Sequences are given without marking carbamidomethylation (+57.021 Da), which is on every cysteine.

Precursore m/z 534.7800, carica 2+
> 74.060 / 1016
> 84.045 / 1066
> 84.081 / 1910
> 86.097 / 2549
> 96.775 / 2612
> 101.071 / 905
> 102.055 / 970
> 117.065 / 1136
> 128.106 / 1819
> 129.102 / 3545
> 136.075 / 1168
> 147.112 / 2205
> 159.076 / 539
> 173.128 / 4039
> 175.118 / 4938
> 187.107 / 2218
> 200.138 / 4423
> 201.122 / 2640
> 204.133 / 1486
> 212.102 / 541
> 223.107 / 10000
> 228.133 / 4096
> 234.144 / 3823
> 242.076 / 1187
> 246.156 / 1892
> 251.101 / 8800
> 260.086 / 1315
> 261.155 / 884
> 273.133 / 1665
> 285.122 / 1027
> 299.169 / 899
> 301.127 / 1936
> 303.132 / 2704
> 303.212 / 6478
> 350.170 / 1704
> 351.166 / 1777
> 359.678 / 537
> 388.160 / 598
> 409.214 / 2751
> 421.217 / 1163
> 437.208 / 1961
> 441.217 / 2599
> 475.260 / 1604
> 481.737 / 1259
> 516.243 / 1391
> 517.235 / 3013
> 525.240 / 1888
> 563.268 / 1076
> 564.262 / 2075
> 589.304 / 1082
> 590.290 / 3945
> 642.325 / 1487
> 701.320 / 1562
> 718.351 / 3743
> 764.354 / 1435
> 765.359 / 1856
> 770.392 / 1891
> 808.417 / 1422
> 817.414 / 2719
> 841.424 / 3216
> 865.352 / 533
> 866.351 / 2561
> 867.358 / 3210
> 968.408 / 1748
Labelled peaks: 175.118 [y(1) +R]; 642.325 [y(5)]; 770.392 [y(6) +Q]; 841.424 [y(7) +A]; 421.217 [y(7)(2+)]; 228.133 [b(2) +NL]; 299.169 [b(3) +A]; 409.214 [b(4)-H2O]; 200.138 [a(2)]; 74.060 [immonium T]; 84.045 [immonium Q-NH3]; 86.097 [immonium L/I]; 101.071 [immonium Q]
Interpretation: NLAQTTQHR (fairly confident)
Theoretical neutral mass: 1067.5472 Da
Precursor mass error: -1.6 ppm
Matched intensity: 21%
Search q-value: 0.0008
Observed mass: 1067.545 Da

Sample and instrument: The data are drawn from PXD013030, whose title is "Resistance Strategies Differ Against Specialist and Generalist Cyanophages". The protease here was trypsin. For these measurements the instrument was Q Exactive and fragmentation was done by HCD.